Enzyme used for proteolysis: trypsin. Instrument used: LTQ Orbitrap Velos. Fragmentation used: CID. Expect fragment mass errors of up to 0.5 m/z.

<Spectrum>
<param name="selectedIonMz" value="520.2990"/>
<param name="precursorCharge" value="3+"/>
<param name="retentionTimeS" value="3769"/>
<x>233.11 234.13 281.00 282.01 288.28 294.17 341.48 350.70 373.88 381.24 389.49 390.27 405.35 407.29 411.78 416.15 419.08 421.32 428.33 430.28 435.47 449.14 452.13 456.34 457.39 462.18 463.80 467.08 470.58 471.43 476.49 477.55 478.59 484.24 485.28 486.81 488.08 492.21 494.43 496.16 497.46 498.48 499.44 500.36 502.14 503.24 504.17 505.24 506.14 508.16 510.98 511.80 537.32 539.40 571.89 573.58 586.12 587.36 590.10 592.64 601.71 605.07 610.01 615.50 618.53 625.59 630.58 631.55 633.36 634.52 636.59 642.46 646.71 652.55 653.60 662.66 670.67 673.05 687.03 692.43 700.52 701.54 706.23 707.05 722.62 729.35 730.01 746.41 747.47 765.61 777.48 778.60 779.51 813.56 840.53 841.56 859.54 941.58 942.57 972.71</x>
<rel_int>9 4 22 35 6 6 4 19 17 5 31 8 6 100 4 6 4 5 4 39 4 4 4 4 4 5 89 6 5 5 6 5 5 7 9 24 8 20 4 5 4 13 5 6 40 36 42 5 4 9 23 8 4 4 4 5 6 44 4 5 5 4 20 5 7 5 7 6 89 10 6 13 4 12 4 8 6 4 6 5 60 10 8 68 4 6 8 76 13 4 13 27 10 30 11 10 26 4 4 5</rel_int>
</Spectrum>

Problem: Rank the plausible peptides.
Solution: RPYAVILLDEIEK
Posterior probability: 99%

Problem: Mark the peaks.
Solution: 389.49 [y3]; 633.36 [y5]; 746.41 [y6]; 373.88 [y6^2]; 859.54 [y7]; 430.28 [y7^2]; 972.71 [y8]; 486.81 [y8^2]; 571.89 [y10^2]; 587.36 [b5]; 700.52 [b6]; 350.70 [b6^2]; 813.56 [b7]; 407.29 [b7^2]; 463.80 [b8^2]; 642.46 [b11^2]; 707.05 [b12^2]; 500.36 [y4-H2O]; 634.52 [y5 iso1]; 701.54 [b6 iso1]; 747.47 [y6 iso1]

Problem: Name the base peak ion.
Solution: Peak at m/z 407.29, assigned b7^2: the first 7 residues (RPYAVIL), charge 2+.